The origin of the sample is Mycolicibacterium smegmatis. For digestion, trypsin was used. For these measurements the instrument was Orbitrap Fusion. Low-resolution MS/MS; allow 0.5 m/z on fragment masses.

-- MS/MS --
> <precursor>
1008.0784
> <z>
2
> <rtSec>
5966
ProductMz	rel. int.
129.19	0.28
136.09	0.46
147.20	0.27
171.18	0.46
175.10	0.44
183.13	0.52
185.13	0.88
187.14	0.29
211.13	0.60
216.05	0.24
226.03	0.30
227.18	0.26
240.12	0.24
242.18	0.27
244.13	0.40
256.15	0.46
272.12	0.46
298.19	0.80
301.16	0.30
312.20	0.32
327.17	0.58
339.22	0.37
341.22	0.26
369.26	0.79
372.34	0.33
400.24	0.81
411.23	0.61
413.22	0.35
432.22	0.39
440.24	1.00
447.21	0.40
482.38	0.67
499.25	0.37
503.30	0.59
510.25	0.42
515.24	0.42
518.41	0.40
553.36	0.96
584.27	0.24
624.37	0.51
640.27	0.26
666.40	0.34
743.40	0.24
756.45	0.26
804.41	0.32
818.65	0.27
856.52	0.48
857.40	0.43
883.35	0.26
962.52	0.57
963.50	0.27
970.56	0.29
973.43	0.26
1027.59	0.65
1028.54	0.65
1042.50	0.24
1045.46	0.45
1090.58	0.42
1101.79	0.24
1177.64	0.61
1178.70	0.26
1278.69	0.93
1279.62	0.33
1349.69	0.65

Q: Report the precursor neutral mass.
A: Subtract 1.00728 from the m/z and multiply the result by 2: 2014.142 Da.

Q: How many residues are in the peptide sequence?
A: The peptide has 21 residues.

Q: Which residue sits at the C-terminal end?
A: Arginine, symbol R.

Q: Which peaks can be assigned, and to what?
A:
175.10  y1 +R
503.30  y5
804.41  y8 +STI
962.52  y10 +GT
1090.58  y11 +Q
1177.64  y12 +S
1278.69  y13 +T
640.27  y13 2+
1349.69  y14 +A
185.13  b2 +AL
298.19  b3 +I
411.23  b4 +L
482.38  b5 +A
553.36  b6 +A
666.40  b7 +L
341.22  y3-H2O
963.50  y10 isotope
1178.70  y12 isotope
1279.62  y13 isotope

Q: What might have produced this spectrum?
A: ALILAALATSQGTSTISGALR
Confidence: almost certain

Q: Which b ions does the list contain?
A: b2, b3, b4, b5, b6 and b7.